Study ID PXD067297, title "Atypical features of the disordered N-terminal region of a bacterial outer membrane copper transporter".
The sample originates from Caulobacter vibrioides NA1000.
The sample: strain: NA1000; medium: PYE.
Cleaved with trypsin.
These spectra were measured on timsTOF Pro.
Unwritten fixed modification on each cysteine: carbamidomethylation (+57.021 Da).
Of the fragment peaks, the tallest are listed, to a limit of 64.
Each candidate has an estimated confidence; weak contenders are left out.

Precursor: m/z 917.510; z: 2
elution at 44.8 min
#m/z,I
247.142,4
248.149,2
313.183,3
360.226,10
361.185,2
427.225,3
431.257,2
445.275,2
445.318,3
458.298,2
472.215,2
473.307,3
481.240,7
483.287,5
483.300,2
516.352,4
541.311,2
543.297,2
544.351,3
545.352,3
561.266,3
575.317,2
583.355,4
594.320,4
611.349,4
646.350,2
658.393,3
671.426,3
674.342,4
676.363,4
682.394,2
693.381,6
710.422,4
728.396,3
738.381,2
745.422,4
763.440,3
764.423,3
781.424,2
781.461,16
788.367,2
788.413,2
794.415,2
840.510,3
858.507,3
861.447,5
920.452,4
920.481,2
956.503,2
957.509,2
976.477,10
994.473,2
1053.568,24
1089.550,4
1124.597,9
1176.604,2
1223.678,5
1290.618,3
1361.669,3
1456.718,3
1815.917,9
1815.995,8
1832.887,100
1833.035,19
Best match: QGLQALVAPPAGLTQVDR
Probability correct: 90%
Could also be: none in contention
Mods: none
Chemical formula: C80H136N24O25
Share of listed intensity explained: 26%
Backbone bonds with an ion: 6 of 17
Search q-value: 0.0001
Protein's organism: Caulobacter vibrioides
Assigned peaks:
ion	m/z
y7	788.413
y9	956.503
y10	1053.568
y11	1124.597
y12	1223.678
b4	427.225
b6	611.349
b7	710.422
b8	781.461
b5-NH3	481.240
b6-NH3	594.320
b7-NH3	693.381
b8-H2O	763.440
b8-NH3	764.423
a6	583.355
internal LQA	313.183